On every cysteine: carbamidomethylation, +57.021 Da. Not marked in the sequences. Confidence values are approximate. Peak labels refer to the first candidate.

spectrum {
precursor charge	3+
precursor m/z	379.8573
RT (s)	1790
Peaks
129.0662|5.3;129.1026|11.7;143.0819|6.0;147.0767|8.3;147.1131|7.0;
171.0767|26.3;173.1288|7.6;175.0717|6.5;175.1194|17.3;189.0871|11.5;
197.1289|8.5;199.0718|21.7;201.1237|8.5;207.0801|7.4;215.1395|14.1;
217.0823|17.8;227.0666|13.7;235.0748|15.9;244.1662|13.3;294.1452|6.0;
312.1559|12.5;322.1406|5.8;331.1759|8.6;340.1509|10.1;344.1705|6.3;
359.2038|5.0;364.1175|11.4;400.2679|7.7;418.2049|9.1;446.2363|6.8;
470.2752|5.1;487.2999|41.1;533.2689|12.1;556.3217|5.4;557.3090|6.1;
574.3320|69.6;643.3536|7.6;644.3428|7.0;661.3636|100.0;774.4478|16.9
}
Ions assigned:
* 147.1131 = y1
* 244.1662 = y2
* 400.2679 = y3
* 487.2999 = y4
* 574.3320 = y5
* 661.3636 = y6
* 774.4478 = y7
* 235.0748 = b2
* 364.1175 = b3
* 129.1026 = y1-H2O
* 470.2752 = y4-NH3
* 556.3217 = y5-H2O
* 557.3090 = y5-NH3
* 643.3536 = y6-H2O
* 644.3428 = y6-NH3
* 171.0767 = b2-CH4SO
* 207.0801 = a2
* 147.0767 = SS-CO internal
* 173.1288 = LS-CO internal
* 175.0717 = SS internal
* 189.0871 = SE-CO internal
* 199.0718 = SE-H2O internal
* 201.1237 = LS internal
* 217.0823 = SE internal
* 331.1759 = SSR internal
* 418.2049 = SSSR internal
First choice: M[Oxidation]SELSSSRPK (prob. 99%)
Modified residues: oxidation on M1
Formula: C45H80N14O18S
Precursor error: +0.4 ppm
Protein: Helicase-like transcription factor (HLTF, Q14527)
Species: Homo sapiens
Measured neutral mass: 1136.550 Da

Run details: Material from Homo sapiens was analysed. The sample: strain: HEK293T; material: cells; method: Q Exactive, data-dependent MS/MS. Enzyme: trypsin. Dissociation method: HCD.